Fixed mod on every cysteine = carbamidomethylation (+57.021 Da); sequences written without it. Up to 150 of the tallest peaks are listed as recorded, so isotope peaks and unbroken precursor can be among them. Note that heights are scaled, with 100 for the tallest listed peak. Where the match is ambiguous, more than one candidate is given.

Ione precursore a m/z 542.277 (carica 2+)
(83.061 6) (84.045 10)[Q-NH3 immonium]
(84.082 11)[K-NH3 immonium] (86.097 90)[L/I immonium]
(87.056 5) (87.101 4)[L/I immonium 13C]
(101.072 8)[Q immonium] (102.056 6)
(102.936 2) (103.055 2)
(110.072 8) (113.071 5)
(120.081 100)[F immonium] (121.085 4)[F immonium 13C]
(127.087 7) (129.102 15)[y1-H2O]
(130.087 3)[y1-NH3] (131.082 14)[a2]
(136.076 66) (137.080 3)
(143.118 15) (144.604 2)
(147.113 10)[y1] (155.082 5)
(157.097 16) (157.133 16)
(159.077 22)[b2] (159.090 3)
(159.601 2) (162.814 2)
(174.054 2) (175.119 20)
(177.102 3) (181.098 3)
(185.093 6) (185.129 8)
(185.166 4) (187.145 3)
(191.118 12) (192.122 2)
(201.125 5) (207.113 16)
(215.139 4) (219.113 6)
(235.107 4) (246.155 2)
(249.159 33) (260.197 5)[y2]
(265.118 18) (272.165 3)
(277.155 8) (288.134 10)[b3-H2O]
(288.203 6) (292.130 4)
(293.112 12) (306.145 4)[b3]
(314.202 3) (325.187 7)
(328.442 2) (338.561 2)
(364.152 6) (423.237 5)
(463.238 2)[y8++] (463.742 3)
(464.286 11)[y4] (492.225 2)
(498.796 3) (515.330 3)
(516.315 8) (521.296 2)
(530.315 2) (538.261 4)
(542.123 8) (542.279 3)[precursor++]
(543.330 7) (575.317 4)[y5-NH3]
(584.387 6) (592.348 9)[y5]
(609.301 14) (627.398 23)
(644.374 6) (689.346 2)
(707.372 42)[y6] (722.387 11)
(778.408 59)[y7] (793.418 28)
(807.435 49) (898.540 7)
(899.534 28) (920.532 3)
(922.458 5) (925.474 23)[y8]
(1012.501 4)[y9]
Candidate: ASFADQGFLK [secure]
Chemical formula: C50H74N12O15; Theoretical neutral mass: 1082.5397 Da; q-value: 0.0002; From protein: Threonine synthase (thrC, P29363); Protein positions: 203-212; Measured neutral mass: 1082.539 Da

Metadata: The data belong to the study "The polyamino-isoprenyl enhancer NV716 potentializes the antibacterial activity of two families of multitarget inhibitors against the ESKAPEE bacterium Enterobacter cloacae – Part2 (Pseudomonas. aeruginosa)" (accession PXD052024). Origin (species): Pseudomonas aeruginosa BWHPSA046. Conditions of this sample: strain: PAO1; material: total cell lysate; extract: streptavidin enrichment of desthiobiotin-clicked proteins. Proteins were cut into peptides with trypsin. Data acquired on Q Exactive Plus. Multiply charged fragments may be listed at their singly charged m/z, since the data were charge-deconvoluted.